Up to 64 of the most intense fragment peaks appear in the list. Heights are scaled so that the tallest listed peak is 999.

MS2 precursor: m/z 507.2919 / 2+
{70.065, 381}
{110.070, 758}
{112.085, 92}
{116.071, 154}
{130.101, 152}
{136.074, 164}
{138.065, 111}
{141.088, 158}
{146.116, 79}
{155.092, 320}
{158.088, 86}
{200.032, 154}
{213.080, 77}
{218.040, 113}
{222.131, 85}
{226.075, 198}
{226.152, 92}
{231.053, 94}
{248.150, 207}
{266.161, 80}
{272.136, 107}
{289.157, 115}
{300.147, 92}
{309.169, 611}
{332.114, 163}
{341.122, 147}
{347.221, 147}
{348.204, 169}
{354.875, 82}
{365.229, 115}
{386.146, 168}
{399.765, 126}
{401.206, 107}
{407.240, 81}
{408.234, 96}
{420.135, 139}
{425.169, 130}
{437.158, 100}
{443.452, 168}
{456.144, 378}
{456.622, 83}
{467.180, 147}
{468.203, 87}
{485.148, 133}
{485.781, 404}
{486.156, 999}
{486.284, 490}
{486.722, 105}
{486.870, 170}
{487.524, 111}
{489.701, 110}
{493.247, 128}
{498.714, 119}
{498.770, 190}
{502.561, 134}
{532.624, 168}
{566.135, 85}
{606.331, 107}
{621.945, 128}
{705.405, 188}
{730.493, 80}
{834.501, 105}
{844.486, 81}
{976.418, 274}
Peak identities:
289.157: y3 +GGR
493.247: y5 +GF
606.331: y6 +I
705.405: y7 +V
309.169: b2 +HK[+43.0058]
408.234: b3 +V
158.088: y1-NH3
272.136: y3-NH3
498.770: precursor-NH3++
110.070: imm. H
112.085: imm. R-NH3
Top hit: HK[+43.0058]VIGFGGR
Conf.: 30%

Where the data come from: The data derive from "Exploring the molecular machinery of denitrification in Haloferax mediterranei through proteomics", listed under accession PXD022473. Sample from Haloferax mediterranei ATCC 33500. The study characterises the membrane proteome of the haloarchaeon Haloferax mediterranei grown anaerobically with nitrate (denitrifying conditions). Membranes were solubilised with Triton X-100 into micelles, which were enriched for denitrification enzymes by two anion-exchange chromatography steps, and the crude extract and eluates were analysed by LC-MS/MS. The sample: strain: R-4 (ATCC 33500); material: membrane fraction (detergent micelles); genotype: wild type; treatment: anaerobic with 50 mM nitrate (denitrifying); time: 6 days anaerobic incubation; medium: 20% salt water with 0.5% yeast extract; extract: Triton X-100 solubilised membrane proteins; method: reversed-phase peptide LC, positive ESI QTOF, Auto MS/MS. The sample was digested using trypsin. The data were collected using CID fragmentation.